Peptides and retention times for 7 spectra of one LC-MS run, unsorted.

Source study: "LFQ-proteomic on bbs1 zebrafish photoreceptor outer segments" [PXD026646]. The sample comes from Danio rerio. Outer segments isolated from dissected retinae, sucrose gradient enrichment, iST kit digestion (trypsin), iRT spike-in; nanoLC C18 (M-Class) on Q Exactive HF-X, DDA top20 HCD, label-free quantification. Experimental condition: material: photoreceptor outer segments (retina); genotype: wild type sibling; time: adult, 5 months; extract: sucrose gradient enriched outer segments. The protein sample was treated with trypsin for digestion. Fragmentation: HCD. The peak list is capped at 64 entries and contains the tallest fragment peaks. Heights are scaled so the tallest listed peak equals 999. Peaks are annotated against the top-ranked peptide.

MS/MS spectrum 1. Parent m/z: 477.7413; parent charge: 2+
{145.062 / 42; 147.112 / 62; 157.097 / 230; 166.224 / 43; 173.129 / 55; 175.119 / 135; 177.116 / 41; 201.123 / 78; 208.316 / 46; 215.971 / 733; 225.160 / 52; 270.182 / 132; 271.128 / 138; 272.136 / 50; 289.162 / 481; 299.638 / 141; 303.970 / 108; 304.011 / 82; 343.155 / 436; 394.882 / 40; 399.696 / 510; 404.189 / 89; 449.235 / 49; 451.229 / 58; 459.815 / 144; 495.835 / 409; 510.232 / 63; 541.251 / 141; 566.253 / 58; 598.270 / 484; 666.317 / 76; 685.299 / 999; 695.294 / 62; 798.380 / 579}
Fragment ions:
mz,ion
175.119,y1 +R
289.162,y2 +N
404.189,y3 +D
541.251,y4 +H
271.128,y4^2+
598.270,y5 +G
299.638,y5^2+
685.299,y6 +S
343.155,y6^2+
798.380,y7 +L
399.696,y7^2+
449.235,y8^2+ +V
157.097,b2 +GV
270.182,b3 +L
666.317,b7
272.136,y2-NH3
145.062,int(SG)
173.129,int(LS-CO)
201.123,int(LS)
Best match: GVLSGHDNR
Match confidence: near certain, 99%
Could also be: none
Elution time: 21.6 minutes

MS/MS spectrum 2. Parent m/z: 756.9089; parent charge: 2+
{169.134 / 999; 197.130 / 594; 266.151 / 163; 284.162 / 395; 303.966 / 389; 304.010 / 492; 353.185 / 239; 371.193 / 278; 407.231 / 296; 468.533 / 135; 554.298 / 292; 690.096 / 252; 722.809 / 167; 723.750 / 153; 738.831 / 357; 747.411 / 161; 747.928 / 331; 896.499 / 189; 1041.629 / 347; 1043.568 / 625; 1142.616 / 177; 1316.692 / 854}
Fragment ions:
mz,ion
407.231,y3 +PYK
554.298,y4 +F
896.499,y7 +TLQ
1043.568,y8 +F
1142.616,y9 +V
1316.692,y11 +SS
197.130,b2 +PV
284.162,b3 +S
371.193,b4 +S
266.151,b3-H2O
353.185,b4-H2O
169.134,a2
Best match: PVSSVFTLQFPYK
Match confidence: near certain, 99%
Could also be: none
Elution time: 96.2 minutes

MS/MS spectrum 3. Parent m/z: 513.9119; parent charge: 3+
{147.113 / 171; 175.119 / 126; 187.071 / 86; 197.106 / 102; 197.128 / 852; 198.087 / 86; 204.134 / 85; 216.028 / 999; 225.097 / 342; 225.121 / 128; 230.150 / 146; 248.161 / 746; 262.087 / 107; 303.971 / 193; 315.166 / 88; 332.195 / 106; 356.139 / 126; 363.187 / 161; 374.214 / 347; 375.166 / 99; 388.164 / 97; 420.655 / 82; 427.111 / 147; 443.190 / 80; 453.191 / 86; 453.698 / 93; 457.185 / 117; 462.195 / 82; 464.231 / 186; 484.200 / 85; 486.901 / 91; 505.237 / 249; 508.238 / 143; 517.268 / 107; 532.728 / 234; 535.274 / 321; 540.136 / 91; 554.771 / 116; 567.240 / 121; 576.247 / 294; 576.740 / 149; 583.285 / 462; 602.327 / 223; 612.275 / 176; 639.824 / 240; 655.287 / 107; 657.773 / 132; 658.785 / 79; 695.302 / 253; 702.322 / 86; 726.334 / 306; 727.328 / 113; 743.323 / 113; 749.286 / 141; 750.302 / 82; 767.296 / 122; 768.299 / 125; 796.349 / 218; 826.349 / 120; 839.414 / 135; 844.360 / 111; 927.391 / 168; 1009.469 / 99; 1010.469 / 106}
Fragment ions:
mz,ion
147.113,y1 +K
204.134,y2 +G
332.195,y3 +Q
1009.469,y9
505.237,y9^2+
554.771,y10^2+ +V
583.285,y11^2+ +G
639.824,y12^2+ +L
262.087,b2 +M(ox)N
375.166,b3 +L
315.166,y3-NH3
198.087,b2-CH4SO
508.238,parent-NH3^3+
1010.469,y9 13C
Best match: M(ox)NLGVGAYRDDQGK
Match confidence: near certain, 99%
Could also be: none
Elution time: 29.3 minutes

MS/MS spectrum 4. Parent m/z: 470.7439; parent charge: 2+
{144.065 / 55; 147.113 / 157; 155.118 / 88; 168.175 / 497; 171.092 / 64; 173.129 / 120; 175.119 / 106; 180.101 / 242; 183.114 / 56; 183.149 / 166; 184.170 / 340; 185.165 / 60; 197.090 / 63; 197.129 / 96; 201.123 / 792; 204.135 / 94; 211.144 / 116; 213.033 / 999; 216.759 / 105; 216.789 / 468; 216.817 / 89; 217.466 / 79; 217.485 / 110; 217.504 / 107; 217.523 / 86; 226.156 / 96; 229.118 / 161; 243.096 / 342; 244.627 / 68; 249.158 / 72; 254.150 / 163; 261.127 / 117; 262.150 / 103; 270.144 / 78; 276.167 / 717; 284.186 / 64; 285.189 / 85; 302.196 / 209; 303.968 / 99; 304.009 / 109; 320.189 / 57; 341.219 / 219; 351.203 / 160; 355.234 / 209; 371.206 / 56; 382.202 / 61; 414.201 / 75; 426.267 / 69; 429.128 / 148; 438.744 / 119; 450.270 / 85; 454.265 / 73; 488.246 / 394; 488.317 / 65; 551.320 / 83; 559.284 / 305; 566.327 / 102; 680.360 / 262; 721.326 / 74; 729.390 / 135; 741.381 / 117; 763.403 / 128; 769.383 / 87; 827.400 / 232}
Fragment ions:
mz,ion
147.113,y1 +K
204.135,y2 +G
351.203,y3 +F
450.270,y4 +V
551.320,y5 +T
276.167,y5^2+
680.360,y6 +E
827.400,y7 +M(ox)
414.201,y7^2+
261.127,b2 +IM(ox)
763.403,y7-CH4SO
382.202,y7-CH4SO^2+
197.129,b2-CH4SO
438.744,parent-CH4SO^2+
Best match: IM(ox)ETVFGK
Match confidence: near certain, 99%
Could also be: none
Elution time: 36.9 minutes

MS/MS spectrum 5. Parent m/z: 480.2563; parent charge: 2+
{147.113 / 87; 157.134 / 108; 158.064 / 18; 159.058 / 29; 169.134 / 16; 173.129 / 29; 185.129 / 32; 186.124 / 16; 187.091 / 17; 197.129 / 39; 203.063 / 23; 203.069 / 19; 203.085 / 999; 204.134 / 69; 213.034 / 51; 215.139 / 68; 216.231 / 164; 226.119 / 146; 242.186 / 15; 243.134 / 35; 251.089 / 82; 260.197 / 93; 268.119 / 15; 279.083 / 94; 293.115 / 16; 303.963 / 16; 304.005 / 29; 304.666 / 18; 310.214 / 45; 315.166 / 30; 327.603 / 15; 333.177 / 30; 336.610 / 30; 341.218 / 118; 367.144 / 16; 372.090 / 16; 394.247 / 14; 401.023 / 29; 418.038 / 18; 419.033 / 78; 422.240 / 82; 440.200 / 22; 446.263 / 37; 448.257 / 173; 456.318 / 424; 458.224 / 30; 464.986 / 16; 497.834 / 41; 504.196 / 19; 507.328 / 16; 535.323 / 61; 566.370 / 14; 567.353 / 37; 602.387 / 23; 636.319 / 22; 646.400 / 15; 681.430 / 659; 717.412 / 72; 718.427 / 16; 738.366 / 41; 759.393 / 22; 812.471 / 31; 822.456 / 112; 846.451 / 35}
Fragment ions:
mz,ion
147.113,y1 +K
260.197,y2 +L
456.318,y4 +PV
681.430,y6 +PQ
341.218,y6^2+
812.471,y7 +M
279.083,b2 +M(ox)M
504.196,b4 +PQ
242.186,y2-H2O
567.353,y5-NH3
440.200,b4-CH4SO
636.319,b6-CH4SO
251.089,a2
448.257,parent-CH4SO^2+
310.214,int(PVL)
422.240,int(PQPV)
535.323,int(PQPVL)
Best match: M(ox)MPQPVLK
Match confidence: very likely, 95%
Could also be: none
Elution time: 37.8 minutes

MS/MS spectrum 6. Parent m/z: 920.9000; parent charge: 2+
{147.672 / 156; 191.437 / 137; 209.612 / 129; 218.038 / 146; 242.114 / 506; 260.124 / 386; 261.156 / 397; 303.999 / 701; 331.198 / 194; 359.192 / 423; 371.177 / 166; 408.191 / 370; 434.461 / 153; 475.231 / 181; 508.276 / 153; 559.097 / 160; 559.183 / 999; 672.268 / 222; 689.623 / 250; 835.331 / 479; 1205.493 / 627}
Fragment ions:
mz,ion
261.156,y2 +NK
408.191,y3 +M(ox)
559.183,y4 +C(triox)
672.268,y5 +I
835.331,y6 +Y
1205.493,y9 +PC(cam)I
260.124,b3 +TSA
359.192,b4 +V
242.114,b3-H2O
331.198,a4
371.177,int(PC(cam)I)
Best match: TSAVYNPC(cam)IYIC(triox)M(ox)NK
Match confidence: very likely, 90%
Could also be: none
Elution time: 66.4 minutes

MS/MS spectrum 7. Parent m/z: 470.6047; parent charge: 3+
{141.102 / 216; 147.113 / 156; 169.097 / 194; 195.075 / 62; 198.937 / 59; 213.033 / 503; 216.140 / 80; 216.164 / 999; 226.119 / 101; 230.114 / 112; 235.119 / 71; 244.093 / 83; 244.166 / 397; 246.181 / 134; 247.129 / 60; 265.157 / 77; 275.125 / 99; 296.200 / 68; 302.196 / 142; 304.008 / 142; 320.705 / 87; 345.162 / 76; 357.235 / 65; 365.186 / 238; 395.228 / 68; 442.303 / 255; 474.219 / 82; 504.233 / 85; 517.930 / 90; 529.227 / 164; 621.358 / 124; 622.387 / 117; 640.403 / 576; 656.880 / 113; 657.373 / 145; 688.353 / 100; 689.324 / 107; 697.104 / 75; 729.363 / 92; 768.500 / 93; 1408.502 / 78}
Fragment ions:
mz,ion
147.113,y1 +K
246.181,y2 +V
442.303,y4 +PV
640.403,y6 +PT
320.705,y6^2+
768.500,y7 +K
621.358,y12^2+
656.880,y13^2+ +A
169.097,b2 +PA
529.227,b6
622.387,y6-H2O
141.102,a2
230.114,int(ASA)
296.200,int(PVV)
395.228,int(PTPV)
Best match: PASASDLKPTPVVK
Match confidence: near certain, 99%
Could also be: none
Elution time: 33.3 minutes